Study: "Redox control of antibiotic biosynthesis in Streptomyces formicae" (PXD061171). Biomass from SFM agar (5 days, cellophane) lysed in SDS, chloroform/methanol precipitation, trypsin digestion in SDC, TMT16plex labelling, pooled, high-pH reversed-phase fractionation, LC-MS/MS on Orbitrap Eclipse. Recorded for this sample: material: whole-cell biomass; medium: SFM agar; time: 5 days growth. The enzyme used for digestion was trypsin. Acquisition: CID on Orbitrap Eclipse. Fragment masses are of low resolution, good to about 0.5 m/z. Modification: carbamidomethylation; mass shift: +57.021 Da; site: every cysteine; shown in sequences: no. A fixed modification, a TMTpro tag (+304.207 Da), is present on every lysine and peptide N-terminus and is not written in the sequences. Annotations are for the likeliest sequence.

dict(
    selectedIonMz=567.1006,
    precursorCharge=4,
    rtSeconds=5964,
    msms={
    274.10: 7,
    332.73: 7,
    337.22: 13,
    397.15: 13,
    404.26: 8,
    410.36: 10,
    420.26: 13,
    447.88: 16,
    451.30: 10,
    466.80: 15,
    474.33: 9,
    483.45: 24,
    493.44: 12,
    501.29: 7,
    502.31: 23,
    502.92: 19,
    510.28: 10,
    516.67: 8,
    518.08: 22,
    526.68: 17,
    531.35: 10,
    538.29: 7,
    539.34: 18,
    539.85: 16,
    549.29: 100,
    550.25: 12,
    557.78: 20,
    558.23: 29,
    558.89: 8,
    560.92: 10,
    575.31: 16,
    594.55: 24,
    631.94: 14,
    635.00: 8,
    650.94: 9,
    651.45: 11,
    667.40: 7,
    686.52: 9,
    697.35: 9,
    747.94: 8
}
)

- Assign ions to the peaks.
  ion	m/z
y3++	332.73
y5++	447.88
y8++	575.31
y9++	631.94
y10++	667.40
b8++	502.31
b10++	594.55
b11++	650.94
b12++	686.52
y6++ or y11+++	483.45

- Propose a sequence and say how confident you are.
  TTVAAALALALATEGKR
ID confidence: secure, 99%

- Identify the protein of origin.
  Arsenical pump-driving ATPase (KY5_4333c, A0A291QCC1), residues 16 to 32 (not unique: other genes encoding it, 1).

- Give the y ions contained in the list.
  y3, y5, y8, y9 and y10.

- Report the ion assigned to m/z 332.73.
  At m/z 332.73 the ion is y3++, which denotes the last 3 residues (GKR), charge 2+.

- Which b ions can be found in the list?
  b8, b10, b11 and b12.